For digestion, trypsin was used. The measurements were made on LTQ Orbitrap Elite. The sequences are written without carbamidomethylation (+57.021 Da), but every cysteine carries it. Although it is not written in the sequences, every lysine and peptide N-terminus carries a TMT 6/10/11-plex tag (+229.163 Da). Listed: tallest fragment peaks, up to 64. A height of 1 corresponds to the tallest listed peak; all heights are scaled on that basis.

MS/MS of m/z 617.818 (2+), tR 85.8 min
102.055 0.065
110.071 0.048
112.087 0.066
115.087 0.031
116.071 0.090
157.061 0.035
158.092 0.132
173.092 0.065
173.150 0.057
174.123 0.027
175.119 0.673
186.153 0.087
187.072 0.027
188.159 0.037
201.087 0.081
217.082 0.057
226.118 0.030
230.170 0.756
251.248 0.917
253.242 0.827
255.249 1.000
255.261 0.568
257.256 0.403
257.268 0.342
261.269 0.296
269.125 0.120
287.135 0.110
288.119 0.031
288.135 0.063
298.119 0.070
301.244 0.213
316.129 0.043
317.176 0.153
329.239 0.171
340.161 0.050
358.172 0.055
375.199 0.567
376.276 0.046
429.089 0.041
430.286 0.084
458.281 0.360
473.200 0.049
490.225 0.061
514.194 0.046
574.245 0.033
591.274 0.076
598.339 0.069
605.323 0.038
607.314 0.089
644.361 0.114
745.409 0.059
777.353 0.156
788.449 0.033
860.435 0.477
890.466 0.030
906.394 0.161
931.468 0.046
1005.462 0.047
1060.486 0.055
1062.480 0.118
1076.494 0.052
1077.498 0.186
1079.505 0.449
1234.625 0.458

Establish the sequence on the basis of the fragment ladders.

Precursor at m/z 617.818 and 2+, hence neutral mass 1233.621 Da.

Stepping through the y ions from the C-terminus, beginning from water plus a proton (19.018):
y1 175.119: +156.101 = R
y3 375.199: +200.080 = a gap consistent with A + E
y4 490.225: +115.026 = D
y5 591.274: +101.049 = T
y6 777.353: +186.079 = W
y7 906.394: +129.041 = E
Last y ion to whole peptide (MH+): 328.23 = V with the terminal +229.16

b series, read from the N-terminus, beginning at a proton (1.007):
b1 329.239: +328.232 = V with the terminal +229.16
b2 458.281: +129.042 = E
b3 644.361: +186.080 = W
b4 745.409: +101.048 = T
b5 860.435: +115.026 = D
b6 931.468: +71.033 = A
Step from the final b ion to the whole peptide (MH+ - H2O): 285.15 = a gap consistent with E + R, or V + W

From b 931.468, y 175.119 and the neutral mass: 129.05 = E

For the matched peptide, VEWTDAER, the calculated mass is 1233.619 Da.

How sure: high, 99%
Annotation: 230.170 -> whole tag, 175.119 -> y_1, 375.199 -> y_3, 860.435 -> b_5, 1234.625 -> precursor, 458.281 -> b_2, 301.244 -> a_1, 329.239 -> b_1, 906.394 -> y_7, 777.353 -> y_6, 158.092 -> y_1-17, 644.361 -> b_3, 287.135 -> y_2-17, 430.286 -> a_2, 591.274 -> y_5, 112.087 -> immonium R-17, 102.055 -> immonium E, 490.225 -> y_4, 745.409 -> b_4, 358.172 -> y_3-17, 473.200 -> y_4-17, 931.468 -> b_6, 574.245 -> y_5-17, 288.119 -> TDA internal